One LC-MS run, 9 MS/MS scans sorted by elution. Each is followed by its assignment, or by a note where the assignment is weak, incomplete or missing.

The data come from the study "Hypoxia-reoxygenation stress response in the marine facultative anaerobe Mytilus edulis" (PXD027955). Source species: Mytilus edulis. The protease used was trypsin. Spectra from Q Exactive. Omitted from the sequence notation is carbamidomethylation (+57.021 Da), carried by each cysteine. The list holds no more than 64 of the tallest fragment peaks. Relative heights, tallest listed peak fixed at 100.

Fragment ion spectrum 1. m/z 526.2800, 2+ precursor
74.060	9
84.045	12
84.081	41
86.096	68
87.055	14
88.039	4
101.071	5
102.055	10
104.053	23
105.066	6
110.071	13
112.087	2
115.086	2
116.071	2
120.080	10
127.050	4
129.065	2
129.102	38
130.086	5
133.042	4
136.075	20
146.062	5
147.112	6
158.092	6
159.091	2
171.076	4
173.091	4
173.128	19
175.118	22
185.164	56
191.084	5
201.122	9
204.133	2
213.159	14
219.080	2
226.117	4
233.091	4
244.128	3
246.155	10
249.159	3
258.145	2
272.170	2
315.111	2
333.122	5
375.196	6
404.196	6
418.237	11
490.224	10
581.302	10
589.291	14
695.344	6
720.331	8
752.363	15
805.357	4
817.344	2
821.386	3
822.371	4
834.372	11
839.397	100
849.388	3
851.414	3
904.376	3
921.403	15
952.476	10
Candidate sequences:
- VLSGNYGSVR [99%]
Calculated monoisotopic mass: 1050.5458 Da; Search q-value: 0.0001; Observed mass: 1050.545 Da
Assigned peaks: 86.096 imm L/I | 87.055 imm N | 112.087 imm R-NH3 | 136.075 imm Y | 158.092 y1-NH3 | 173.128 LS-CO internal | 175.118 y1 | 185.164 a2 | 201.122 LS internal | 213.159 b2 | 226.117 GSV-H2O internal | 244.128 GSV internal | 258.145 LSG internal | 418.237 y4 | 581.302 y5 | 695.344 y6 | 752.363 y7 | 821.386 y8-H2O | 822.371 y8-NH3 | 839.397 y8 | 952.476 y9

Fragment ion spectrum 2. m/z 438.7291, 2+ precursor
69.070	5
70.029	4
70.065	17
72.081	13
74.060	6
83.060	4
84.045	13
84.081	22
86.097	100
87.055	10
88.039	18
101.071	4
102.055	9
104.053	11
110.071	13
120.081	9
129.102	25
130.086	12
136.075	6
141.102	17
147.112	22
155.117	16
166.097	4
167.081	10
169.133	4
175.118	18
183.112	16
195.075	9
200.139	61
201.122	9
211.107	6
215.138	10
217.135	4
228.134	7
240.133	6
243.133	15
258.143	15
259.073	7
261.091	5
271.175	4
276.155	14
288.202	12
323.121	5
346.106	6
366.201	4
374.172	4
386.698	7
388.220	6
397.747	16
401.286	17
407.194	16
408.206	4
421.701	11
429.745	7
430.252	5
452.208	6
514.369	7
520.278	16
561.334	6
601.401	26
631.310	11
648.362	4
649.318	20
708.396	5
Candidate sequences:
- NIELMEK [75%]
- LNEIMEK [20%]
Observed mass: 875.444 Da
Assigned peaks under the best match: 84.045 imm E-H2O | 84.081 imm K-NH3 | 86.097 imm L/I | 87.055 a1 | 102.055 imm E | 104.053 imm M | 129.102 y1-H2O | 130.086 y1-NH3 | 147.112 y1 | 200.139 a2 | 211.107 b2-NH3 | 228.134 b2 | 258.143 y2-H2O | 276.155 y2 | 374.172 ELM internal | 407.194 y3 | 520.278 y4 | 631.310 y5-H2O | 649.318 y5

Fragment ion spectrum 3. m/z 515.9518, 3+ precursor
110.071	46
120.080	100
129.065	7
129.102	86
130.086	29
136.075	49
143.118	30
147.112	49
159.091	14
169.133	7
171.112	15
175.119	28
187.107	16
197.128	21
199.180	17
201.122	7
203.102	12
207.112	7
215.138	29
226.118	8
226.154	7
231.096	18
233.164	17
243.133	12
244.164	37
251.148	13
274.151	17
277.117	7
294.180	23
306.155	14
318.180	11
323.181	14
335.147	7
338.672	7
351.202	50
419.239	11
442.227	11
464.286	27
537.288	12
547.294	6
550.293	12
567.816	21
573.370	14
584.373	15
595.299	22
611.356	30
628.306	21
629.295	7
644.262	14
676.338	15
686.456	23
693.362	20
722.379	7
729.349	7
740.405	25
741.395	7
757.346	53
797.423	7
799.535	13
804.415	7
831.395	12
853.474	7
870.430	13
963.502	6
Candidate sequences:
- KGHLQELEFIGFK [99%]
Calculated monoisotopic mass: 1544.8351 Da; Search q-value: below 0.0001; Taxon: Mytilus edulis; Observed mass: 1544.834 Da
Assigned peaks: 110.071 imm H | 120.080 imm F | 129.102 y1-H2O | 130.086 y1-NH3 | 147.112 y1 | 274.151 b5-NH3^2 | 294.180 y2 | 306.155 b3-NH3 | 318.180 FIG internal | 323.181 b3 | 338.672 b6-NH3^2 | 351.202 y3 | 419.239 b4-NH3 | 464.286 y4 | 547.294 b5-NH3 | 611.356 y5 | 676.338 b6-NH3 | 693.362 b6 | 722.379 y6-H2O | 740.405 y6 | 853.474 y7

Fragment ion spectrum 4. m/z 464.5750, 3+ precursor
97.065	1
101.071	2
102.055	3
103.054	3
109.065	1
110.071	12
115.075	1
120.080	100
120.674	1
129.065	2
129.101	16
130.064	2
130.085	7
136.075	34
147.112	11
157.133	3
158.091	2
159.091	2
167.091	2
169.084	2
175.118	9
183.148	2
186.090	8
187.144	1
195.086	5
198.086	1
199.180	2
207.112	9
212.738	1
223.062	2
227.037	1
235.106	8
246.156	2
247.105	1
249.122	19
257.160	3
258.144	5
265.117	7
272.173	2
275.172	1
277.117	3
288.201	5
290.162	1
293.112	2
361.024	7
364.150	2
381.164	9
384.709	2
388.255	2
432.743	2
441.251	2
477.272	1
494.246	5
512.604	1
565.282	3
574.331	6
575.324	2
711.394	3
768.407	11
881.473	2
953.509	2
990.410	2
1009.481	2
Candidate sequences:
- FEYAIGHWLQK [99%]
Calculated monoisotopic mass: 1390.7034 Da; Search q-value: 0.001; Observed mass: 1390.703 Da
Assigned peaks: 101.071 imm Q | 102.055 imm E | 110.071 imm H | 120.080 imm F | 129.101 y1-H2O | 130.085 y1-NH3 | 136.075 imm Y | 147.112 y1 | 159.091 imm W | 167.091 GH-CO internal | 195.086 GH internal | 207.112 YA-CO internal | 235.106 YA internal | 249.122 a2 | 257.160 y2-H2O | 258.144 y2-NH3 | 265.117 EY-CO internal | 275.172 y2 | 277.117 b2 | 293.112 EY internal | 364.150 EYA internal | 381.164 GHW internal | 384.709 y6^2 | 388.255 y3 | 432.743 y7-NH3^2 | 441.251 y7^2 | 494.246 IGHW internal | 565.282 HWLQ internal | 574.331 y4 | 711.394 y5 | 768.407 y6

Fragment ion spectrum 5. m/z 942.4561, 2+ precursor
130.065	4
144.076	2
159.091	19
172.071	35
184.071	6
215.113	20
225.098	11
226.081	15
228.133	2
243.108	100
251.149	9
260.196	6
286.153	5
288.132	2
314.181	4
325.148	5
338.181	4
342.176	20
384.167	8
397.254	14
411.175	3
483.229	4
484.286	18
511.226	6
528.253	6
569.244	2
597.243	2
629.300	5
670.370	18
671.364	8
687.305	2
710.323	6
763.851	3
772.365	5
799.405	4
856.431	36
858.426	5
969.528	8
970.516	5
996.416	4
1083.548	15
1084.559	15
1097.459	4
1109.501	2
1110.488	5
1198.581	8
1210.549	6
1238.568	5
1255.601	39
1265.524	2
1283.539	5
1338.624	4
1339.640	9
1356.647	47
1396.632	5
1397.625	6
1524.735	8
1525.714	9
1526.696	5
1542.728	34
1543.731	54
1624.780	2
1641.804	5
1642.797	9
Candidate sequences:
- NGAVWTGDNIGEWSHLK [99%]
Calculated monoisotopic mass: 1882.8962 Da; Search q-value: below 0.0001; Taxon: Mytilus edulis; Observed mass: 1882.898 Da
Assigned peaks: 144.076 a2 | 159.091 imm W | 172.071 b2 | 215.113 a3 | 225.098 b3-H2O | 226.081 b3-NH3 | 228.133 NI internal | 243.108 b3 | 251.149 HL internal | 260.196 y2 | 286.153 VW internal | 288.132 WT internal | 314.181 a4 | 325.148 b4-NH3 | 338.181 SHL internal | 342.176 b4 | 397.254 y3 | 411.175 WSH internal | 484.286 y4 | 511.226 b5-NH3 | 528.253 b5 | 629.300 b6 | 670.370 y5 | 799.405 y6 | 856.431 y7 | 1083.548 y9 | 1084.559 y9 isotope | 1198.581 y10 | 1238.568 y11-NH3 | 1255.601 y11 | 1356.647 y12 | 1525.714 y13-NH3 | 1542.728 y13 | 1543.731 y13 isotope | 1624.780 y14-NH3 | 1641.804 y14 | 1642.797 y14 isotope

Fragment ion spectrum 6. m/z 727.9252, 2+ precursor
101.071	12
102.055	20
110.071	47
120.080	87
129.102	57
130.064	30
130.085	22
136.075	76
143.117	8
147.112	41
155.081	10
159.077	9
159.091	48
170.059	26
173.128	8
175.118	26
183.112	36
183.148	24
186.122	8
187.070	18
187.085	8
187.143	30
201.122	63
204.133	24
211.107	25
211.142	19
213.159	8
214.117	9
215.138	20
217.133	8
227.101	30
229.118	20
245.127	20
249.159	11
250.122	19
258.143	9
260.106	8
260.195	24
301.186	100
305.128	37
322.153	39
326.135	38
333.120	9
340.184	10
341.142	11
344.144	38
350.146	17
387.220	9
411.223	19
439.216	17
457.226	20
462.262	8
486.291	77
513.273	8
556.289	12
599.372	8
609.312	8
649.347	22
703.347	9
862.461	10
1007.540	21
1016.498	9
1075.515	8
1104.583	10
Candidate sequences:
- EVDIVITTALVPGK [99%]
Calculated monoisotopic mass: 1453.8392 Da; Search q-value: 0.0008; Taxon: Mytilus edulis; Observed mass: 1453.836 Da
Assigned peaks: 102.055 a1 | 129.102 y1-H2O | 130.085 y1-NH3 | 147.112 y1 | 186.122 y2-H2O | 201.122 a2 | 204.133 y2 | 211.107 b2-H2O | 229.118 b2 | 301.186 y3 | 326.135 b3-H2O | 344.144 b3 | 387.220 ITTA internal | 439.216 b4-H2O | 457.226 b4 | 556.289 b5
Probable second peptide in the scan: WYLENVYPELK [z=2] - 260.195 y2 | 350.146 b2 | 486.291 y4 | 649.347 y5 | 862.461 y7 | 1104.583 y9

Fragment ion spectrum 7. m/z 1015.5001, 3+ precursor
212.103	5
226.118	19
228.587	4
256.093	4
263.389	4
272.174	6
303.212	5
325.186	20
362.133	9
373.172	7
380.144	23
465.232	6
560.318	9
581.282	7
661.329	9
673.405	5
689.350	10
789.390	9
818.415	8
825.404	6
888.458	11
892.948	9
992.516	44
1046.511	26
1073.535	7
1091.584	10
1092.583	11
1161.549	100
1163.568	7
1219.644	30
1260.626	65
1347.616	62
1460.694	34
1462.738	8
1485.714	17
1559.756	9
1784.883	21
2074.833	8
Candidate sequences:
- RFLEDQVGTDVPQVIWDELDEQEKR [99%]
Calculated monoisotopic mass: 3043.4887 Da; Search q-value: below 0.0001; Taxon: Mytilus edulis; Observed mass: 3043.478 Da
Assigned peaks: 226.118 PQ internal | 303.212 y2 | 325.186 VPQ internal | 373.172 VGTD internal | 560.318 y4 | 581.282 b10^2 | 661.329 b5 | 689.350 y5 | 789.390 b6 | 888.458 b7 | 892.948 y14^2 | 1046.511 b9 | 1161.549 b10 | 1260.626 b11 | 1347.616 y10 | 1460.694 y11 | 1485.714 b13 | 1559.756 y12 | 1784.883 y14

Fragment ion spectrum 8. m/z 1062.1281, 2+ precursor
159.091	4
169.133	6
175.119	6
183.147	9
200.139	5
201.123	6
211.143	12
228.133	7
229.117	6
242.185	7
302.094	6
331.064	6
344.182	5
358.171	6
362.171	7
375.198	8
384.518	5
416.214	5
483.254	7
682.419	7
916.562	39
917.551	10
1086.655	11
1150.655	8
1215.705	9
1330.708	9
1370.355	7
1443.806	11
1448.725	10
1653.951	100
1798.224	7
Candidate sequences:
- IDLKPILDEGIPILASFLR [90%]
Calculated monoisotopic mass: 2122.2402 Da; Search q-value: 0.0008; Taxon: Mytilus edulis; Observed mass: 2122.242 Da
Assigned peaks: 175.119 y1 | 183.147 PI-CO internal | 201.123 a2 | 211.143 PI internal | 229.117 b2 | 242.185 LK internal | 916.562 y8 | 1086.655 y10 | 1215.705 y11 | 1443.806 y13 | 1653.951 y15

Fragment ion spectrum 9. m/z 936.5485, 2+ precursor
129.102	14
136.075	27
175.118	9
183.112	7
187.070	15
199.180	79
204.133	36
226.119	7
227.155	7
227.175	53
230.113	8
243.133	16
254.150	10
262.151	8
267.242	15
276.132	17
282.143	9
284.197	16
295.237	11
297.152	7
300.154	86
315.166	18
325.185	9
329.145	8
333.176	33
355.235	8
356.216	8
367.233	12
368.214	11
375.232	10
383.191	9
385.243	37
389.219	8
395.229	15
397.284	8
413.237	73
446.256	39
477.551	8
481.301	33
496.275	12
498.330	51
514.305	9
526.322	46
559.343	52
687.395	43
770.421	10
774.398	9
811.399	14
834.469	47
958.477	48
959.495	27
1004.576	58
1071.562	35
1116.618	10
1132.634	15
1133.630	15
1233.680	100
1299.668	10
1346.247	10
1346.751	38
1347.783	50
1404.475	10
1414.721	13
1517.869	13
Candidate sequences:
- LLEGLITQGLFQLLEGK [99%]
Calculated monoisotopic mass: 1871.0768 Da; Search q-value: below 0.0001; Taxon: Mytilus edulis; Observed mass: 1871.082 Da
Assigned peaks: 129.102 y1-H2O | 187.070 EG internal | 199.180 a2 | 204.133 y2 | 227.175 b2 | 230.113 TQ internal | 243.133 LE internal | 276.132 FQ internal | 282.143 LEG-H2O internal | 284.197 GLI internal | 300.154 LEG internal | 315.166 y3-H2O | 333.176 y3 | 355.235 QLL internal | 356.216 b3 | 385.243 a4 | 389.219 LFQ internal | 395.229 b4-H2O | 413.237 b4 | 446.256 y4 | 498.330 a5 | 526.322 b5 | 559.343 y5 | 687.395 y6 | 834.469 y7 | 1004.576 y9 | 1132.634 y10 | 1133.630 y10 isotope | 1233.680 y11 | 1346.751 y12